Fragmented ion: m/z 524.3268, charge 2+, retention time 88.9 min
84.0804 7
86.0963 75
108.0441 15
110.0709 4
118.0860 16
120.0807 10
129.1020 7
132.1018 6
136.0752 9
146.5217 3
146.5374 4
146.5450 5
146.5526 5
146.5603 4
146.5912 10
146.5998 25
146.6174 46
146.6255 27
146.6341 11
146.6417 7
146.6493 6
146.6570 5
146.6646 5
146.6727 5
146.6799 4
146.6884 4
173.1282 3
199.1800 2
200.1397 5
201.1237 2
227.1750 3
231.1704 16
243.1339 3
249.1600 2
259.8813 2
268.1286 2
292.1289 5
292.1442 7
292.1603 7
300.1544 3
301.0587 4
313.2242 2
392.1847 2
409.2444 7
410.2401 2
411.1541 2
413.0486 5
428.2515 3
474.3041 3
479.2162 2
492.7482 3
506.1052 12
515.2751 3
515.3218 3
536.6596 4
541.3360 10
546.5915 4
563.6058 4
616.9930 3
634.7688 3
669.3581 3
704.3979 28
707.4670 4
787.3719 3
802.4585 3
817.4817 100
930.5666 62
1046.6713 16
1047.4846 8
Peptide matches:
* KAIDIYILV | firm, 99%
Chemical formula: C51H86N10O13
Monoisotopic mass: 1046.6376 Da
Error: +1.4 ppm
Cleavages seen: 7 of 8
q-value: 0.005
Organism: Homo sapiens
Neutral mass: 1046.639 Da
Order not fixed by the main ion series: K1-A2
Ion assignments:
imm(K-NH3)	84.0804
imm(L/I)	86.0963
y1	118.0860
imm(Y)	136.0752
IL-CO internal	199.1800
b2	200.1397
IL internal	227.1750
y2	231.1704
AID internal	300.1544
b3	313.2242
DIY internal	392.1847
b7++	409.2444
b4-H2O	410.2401
b4	428.2515
precursor-H2O++	515.3218
b5	541.3360
b6	704.3979
b7	817.4817
b8	930.5666

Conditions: Sample from Homo sapiens. The peptides were not produced by a protease digestion step. Tandem mass spectra were obtained on Orbitrap Fusion.